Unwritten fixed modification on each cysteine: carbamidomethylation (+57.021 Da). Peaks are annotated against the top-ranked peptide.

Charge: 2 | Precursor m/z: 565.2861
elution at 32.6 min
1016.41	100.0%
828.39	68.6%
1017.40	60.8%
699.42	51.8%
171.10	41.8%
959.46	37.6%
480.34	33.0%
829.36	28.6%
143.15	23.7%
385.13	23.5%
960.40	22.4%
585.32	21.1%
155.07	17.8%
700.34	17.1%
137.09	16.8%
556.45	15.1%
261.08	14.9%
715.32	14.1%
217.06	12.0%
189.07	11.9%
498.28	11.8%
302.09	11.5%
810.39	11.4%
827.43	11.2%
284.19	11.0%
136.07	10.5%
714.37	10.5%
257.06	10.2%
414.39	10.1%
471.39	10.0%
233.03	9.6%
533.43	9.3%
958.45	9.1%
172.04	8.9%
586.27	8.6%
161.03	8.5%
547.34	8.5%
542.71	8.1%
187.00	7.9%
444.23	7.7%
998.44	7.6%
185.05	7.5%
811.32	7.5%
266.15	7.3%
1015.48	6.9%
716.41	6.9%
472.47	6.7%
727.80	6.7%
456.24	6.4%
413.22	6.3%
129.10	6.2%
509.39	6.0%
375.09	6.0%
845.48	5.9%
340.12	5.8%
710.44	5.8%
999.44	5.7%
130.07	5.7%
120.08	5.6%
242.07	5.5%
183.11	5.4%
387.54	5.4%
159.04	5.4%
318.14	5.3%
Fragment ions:
m/z 155.07: y1
m/z 284.19: y2
m/z 385.13: y3
m/z 498.28: y4
m/z 585.32: y5
m/z 699.42: y6
m/z 828.39: y7
m/z 959.46: y8
m/z 480.34: y8 2+
m/z 1016.41: y9
m/z 171.10: b2
m/z 302.09: b3
m/z 137.09: y1-H2O
m/z 266.15: y2-H2O
m/z 810.39: y7-H2O
m/z 471.39: y8-H2O 2+
m/z 998.44: y9-H2O
m/z 413.22: b4-H2O
m/z 958.45: b9-NH3
m/z 143.15: a2
m/z 556.45: p-H2O 2+
m/z 586.27: y5 isotope
m/z 700.34: y6 isotope
m/z 960.40: y8 isotope
m/z 1017.40: y9 isotope
Shortlist:
* LGMENSLTEK[+8.0142] 99%
Mods: a heavy SILAC label on K10
Chemical formula: C40[13C]6H80N10[15N]2O18S
Theoretical neutral mass: 1128.5576 Da
Backbone bonds with an ion: 9 of 9
Neutral mass: 1128.558 Da
Residues the ladder does not order: none

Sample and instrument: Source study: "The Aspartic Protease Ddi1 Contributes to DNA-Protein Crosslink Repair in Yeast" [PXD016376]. Sampled organism(s): Saccharomyces cerevisiae. Recorded for this sample: material: chromatin fraction. The protein sample was treated with trypsin for digestion. Mass spectrometer Orbitrap Fusion, fragmentation HCD. The fragment scans are low resolution (about ±0.5 m/z).